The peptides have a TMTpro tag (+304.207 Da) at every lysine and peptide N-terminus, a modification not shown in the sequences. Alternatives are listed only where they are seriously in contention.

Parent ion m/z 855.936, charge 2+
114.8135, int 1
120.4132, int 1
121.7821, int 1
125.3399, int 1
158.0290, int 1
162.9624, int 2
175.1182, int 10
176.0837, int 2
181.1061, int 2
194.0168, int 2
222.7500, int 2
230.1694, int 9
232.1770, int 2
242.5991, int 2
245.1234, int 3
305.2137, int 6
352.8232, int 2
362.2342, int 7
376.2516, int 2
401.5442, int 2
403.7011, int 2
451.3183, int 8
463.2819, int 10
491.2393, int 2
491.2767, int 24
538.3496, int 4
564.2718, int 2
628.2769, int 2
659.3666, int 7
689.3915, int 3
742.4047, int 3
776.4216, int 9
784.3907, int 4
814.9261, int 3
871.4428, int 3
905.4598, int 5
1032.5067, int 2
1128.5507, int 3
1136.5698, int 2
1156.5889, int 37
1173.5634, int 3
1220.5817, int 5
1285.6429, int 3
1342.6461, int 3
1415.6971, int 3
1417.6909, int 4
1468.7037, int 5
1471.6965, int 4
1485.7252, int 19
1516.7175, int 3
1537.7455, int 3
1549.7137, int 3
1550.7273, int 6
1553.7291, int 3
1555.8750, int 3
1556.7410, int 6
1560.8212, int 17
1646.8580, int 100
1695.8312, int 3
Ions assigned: 175.1182 [y(1)], 245.1234 [y(2)-NH3], 305.2137 [intact tag], 362.2342 [b(1)], 463.2819 [a(2)], 491.2767 [b(2)], 659.3666 [b(4)], 689.3915 [y(6)], 742.4047 [b(5)-CH4SO], 776.4216 [y(7)], 871.4428 [b(6)-CH4SO], 905.4598 [y(8)], 1156.5889 [y(11)-CH4SO], 1173.5634 [b(9)-CH4SO], 1220.5817 [y(11)]
Ranked matches:
#1 GEPAM(ox)ESSQIVSR, probability 0.99
Modifications: oxidation on M5
Explained intensity: 34%
Organism: Mus musculus
Neutral mass: 1709.857 Da

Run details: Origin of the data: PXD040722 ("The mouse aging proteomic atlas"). Sample from Mus musculus. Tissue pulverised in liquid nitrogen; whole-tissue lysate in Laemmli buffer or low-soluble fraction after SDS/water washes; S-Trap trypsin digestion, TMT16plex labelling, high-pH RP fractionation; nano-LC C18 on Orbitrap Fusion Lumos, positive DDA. Experimental condition: strain: C57BL/6J; genotype: wild type; mixed in run: ages 6, 15, 24 and 30 months. The digestion used trypsin. Spectra from Orbitrap Fusion Lumos.